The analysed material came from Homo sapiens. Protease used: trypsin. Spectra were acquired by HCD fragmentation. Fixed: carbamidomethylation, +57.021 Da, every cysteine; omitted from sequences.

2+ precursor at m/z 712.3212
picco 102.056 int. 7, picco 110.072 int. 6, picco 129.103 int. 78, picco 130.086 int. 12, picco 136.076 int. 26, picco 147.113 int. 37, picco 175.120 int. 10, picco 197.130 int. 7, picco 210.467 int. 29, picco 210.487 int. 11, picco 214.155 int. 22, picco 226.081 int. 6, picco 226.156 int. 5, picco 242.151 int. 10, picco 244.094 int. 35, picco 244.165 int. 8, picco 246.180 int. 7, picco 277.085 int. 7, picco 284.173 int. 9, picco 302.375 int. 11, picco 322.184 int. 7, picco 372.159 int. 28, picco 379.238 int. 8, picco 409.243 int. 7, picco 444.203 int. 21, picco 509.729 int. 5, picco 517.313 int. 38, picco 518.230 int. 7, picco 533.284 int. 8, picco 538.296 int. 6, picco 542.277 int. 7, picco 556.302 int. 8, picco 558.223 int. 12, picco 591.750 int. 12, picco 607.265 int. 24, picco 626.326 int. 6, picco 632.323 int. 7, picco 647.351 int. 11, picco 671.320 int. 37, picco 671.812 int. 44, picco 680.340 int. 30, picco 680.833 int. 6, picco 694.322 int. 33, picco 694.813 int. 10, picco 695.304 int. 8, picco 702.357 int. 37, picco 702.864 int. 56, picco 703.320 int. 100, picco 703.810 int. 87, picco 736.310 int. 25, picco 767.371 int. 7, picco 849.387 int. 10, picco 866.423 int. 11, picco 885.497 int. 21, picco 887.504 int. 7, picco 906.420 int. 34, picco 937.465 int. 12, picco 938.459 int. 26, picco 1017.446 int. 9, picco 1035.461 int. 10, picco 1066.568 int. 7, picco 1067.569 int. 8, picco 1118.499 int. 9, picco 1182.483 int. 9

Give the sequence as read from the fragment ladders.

From precursor m/z 712.3212 and charge 2+, the neutral mass comes to 1422.628 Da.

Series: y; read from: C-terminus; start: water plus a proton (19.018):
y1 147.113: +128.095 = K
y2 284.173: +137.060 = H
y3 444.203: +160.030 = C(+57.02)
y4 607.265: +163.062 = Y
y5 736.310: +129.045 = E
y6 849.387: +113.077 = L/I
y7 906.420: +57.033 = G
y8 1035.461: +129.041 = E
y9 1182.483: +147.022 = M(+15.99)
Difference between MH+ and the last y ion: 241.15 = a gap that could be L/I + Q

b ladder (N-terminus first), start = proton (1.007):
b2 242.151: +241.144 = a gap that could be L/I + Q
b4 518.230: +276.079 = a gap that could be E + M(+15.99)

Sequence with mass gaps: <241.144>M(+15.99)EGLEYCHK. L = Leu or Ile.

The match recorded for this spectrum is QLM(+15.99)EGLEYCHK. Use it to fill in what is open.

241.144 Da is QL, whose residues add up to 241.143.
Calculated mass 1422.627 Da; observed 1422.628 Da.

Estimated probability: 0.99
Assignments: 102.056 is imm(E); 110.072 is imm(H); 129.103 is y1-H2O; 130.086 is y1-NH3; 136.076 is imm(Y); 147.113 is y1; 214.155 is a2; 242.151 is b2; 277.085 is int(M(+15.99)E); 284.173 is y2; 372.159 is b3-NH3; 444.203 is y3; 518.230 is b4; 558.223 is b5-NH3; 591.750 is y9²⁺; 607.265 is y4; 703.320 is precursor-H2O²⁺; 703.810 is precursor-NH3²⁺; 736.310 is y5; 849.387 is y6; 906.420 is y7; 1017.446 is y8-H2O; 1035.461 is y8; 1118.499 is y9-CH4SO; 1182.483 is y9